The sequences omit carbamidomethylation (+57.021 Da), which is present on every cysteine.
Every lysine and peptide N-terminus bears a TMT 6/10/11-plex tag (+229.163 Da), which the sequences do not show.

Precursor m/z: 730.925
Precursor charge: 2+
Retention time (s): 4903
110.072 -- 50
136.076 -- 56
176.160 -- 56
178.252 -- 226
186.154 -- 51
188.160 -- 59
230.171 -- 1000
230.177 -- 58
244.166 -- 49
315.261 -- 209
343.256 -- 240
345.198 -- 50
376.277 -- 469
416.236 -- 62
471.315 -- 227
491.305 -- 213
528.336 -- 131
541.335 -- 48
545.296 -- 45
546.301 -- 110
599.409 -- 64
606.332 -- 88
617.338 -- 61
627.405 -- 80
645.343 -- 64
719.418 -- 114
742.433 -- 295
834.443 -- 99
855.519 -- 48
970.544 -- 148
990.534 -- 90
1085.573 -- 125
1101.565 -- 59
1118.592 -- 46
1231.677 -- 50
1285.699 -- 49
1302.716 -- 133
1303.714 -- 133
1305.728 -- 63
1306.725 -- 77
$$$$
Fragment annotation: 376.277 [y1 +K], 491.305 [y2 +D], 606.332 [y3 +N[Deamidated]], 719.418 [y4 +I], 834.443 [y5 +D], 990.534 [y7 +GV], 1118.592 [y8 +Q], 343.256 [b1 +L], 471.315 [b2 +Q], 528.336 [b3 +G], 627.405 [b4 +V], 742.433 [b5 +D], 855.519 [b6 +I], 970.544 [b7 +N[Deamidated]], 1085.573 [b8 +D], 1101.565 [y8-NH3], 315.261 [a1], 599.409 [a4], 230.171 [tag ion]
Peptide: LQGVDIN[Deamidated]DK
Probability: 99%
Mods: deamidation on N7; Share of listed intensity explained: 71%; Backbone bonds with an ion: 8 of 8; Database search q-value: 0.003; From protein: DNA-directed RNA polymerase subunit beta' (rpoC, Q250N9); Location: 1017-1025; Taxon: Desulfitobacterium hafniense; Order taken from the database: none

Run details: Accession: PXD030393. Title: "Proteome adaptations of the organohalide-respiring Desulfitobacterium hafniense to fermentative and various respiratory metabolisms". Taxonomy: Desulfitobacterium hafniense DCB-2. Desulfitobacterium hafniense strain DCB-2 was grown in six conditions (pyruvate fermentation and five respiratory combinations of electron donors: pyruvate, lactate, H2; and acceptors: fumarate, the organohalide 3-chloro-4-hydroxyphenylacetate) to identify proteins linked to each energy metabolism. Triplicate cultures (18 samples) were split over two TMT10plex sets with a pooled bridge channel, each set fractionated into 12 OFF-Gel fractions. Recorded for this sample: strain: DCB-2; material: cells; extract: OFF-Gel peptide fraction; fraction: 01. Digestion enzyme: trypsin. Spectra were recorded on Orbitrap Fusion Lumos using HCD fragmentation.